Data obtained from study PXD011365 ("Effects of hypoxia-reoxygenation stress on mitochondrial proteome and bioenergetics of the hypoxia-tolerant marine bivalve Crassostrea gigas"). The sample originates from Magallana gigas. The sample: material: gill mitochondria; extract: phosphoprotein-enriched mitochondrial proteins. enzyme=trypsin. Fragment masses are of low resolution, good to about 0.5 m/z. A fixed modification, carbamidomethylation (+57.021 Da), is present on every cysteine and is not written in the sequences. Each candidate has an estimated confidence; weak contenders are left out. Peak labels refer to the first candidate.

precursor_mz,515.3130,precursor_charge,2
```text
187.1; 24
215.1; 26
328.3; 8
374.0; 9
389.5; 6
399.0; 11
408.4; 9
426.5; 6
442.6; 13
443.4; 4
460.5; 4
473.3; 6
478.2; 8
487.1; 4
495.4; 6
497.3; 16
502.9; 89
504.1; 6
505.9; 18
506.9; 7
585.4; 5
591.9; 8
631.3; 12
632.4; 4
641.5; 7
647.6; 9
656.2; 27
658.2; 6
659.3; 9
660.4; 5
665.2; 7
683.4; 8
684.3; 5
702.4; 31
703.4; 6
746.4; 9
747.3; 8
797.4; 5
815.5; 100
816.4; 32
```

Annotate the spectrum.
y5+: 631.3
y6+ +A: 702.4
y7+ +L: 815.5
y7++: 408.4
b2+ +TL: 215.1
b3+ +L: 328.3
b6+ +AEL: 641.5
y7-H2O+: 797.4
a2+: 187.1
y5+ 13C: 632.4
y6+ 13C: 703.4
y7+ 13C: 816.4

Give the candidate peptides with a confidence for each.
1. TLLAELIEK (secure, 99%)